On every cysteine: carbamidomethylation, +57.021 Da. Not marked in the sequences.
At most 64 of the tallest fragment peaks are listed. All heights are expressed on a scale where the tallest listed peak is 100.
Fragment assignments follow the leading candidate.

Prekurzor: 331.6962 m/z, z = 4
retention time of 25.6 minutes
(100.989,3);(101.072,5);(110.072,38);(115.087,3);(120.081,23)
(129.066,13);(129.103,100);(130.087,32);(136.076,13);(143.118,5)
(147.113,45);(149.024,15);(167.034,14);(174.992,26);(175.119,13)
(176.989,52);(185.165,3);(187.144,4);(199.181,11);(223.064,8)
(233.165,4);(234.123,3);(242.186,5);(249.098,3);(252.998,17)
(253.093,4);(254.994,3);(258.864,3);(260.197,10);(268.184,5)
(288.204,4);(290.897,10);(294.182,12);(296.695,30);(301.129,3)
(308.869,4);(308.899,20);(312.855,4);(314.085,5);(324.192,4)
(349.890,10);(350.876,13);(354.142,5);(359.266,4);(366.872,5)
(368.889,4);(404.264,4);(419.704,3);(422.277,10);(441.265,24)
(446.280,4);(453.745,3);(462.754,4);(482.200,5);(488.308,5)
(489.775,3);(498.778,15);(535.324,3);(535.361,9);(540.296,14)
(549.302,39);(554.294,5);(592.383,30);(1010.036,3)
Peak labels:
101.072: imm Q
110.072: imm H
129.103: y1-H2O
130.087: y1-NH3
147.113: y1
199.181: a2
242.186: y2-H2O
260.197: y2
354.142: TDH internal
359.266: y3
441.265: y7 2+
482.200: TDHQ internal
488.308: y4
489.775: y8-H2O 2+
498.778: y8 2+
540.296: y9-H2O 2+
549.302: y9 2+
Suggested sequence: ILTDHQKEVLK
Conf.: near certain, 99%
PTMs: none
Elemental formula: C59H102N16O18
Share of listed intensity explained: 45%
Protein match: Telomere-associated protein RIF1 (RIF1, Q5UIP0)
Residues: 1063-1073
Organism: Homo sapiens
Neutral mass: 1322.756 Da
Order taken from the database: H5-K7

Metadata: Sample organism: Homo sapiens. Experimental condition: strain: K562; material: nuclear fraction; extract: total protein; method: nanoLC-MS/MS Q Exactive Plus, data-dependent. The protease used was trypsin. Fragmentation method: HCD.